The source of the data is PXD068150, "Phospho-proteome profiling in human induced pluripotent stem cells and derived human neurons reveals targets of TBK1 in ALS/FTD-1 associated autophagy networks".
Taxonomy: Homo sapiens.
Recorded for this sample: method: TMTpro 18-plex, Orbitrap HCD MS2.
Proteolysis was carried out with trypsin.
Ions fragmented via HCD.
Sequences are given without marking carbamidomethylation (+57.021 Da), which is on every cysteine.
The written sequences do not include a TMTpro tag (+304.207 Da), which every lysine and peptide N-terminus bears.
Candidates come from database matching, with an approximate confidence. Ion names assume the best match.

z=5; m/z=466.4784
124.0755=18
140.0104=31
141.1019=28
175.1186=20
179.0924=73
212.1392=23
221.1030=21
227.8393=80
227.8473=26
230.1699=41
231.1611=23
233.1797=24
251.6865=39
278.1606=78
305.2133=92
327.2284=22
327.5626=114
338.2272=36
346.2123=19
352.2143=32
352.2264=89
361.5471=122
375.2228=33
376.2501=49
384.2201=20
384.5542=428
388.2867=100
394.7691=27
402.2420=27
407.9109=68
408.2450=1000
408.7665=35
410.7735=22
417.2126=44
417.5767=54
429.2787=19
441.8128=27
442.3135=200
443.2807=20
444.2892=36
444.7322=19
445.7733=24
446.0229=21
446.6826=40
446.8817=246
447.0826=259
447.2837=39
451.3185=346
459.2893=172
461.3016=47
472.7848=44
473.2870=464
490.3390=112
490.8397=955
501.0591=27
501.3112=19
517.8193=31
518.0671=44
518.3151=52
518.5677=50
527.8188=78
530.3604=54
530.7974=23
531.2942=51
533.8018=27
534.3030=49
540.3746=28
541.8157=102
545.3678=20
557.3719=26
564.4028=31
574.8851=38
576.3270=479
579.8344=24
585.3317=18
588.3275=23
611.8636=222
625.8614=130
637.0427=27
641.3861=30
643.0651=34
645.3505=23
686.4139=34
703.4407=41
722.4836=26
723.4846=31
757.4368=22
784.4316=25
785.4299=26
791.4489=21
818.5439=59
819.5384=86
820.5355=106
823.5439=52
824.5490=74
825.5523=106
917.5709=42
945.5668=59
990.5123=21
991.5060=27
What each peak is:
451.3185	y1
442.3135	y2(2+)
490.8397	y3(2+)
327.5626	y3(3+)
540.3746	y4(2+)
231.1611	b1(2+)
703.4407	b3
352.2264	b3(2+)
408.7665	b4(2+)
945.5668	b5
473.2870	b5(2+)
541.8157	b6(2+)
361.5471	b6(3+)
417.2126	b7(3+)
574.8851	y5-H3PO4(2+)
557.3719	b2-NH3
686.4139	b3-NH3
576.3270	b7-H3PO4(2+)
625.8614	b8-H3PO4(2+)
917.5709	a5
446.8817	parent-H3PO4(5+)
530.3604	PK internal
305.2133	intact tag
447.0826	parent-H3PO4(5+) M+1
447.2837	parent-H3PO4(5+) M+2
Match: RLEIEHS(ph)VPKK
Reliability: almost certain, 99%
Modifications: phosphorylation on S7
Calculated monoisotopic mass: 2327.3548 Da
Precursor error: +0.3 ppm
Bonds covered: 9 of 10
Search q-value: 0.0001
Protein: Insulin-like growth factor 2 mRNA-binding protein 1 (IGF2BP1, Q9NZI8)
Protein's organism: Homo sapiens
Measured neutral mass: 2327.356 Da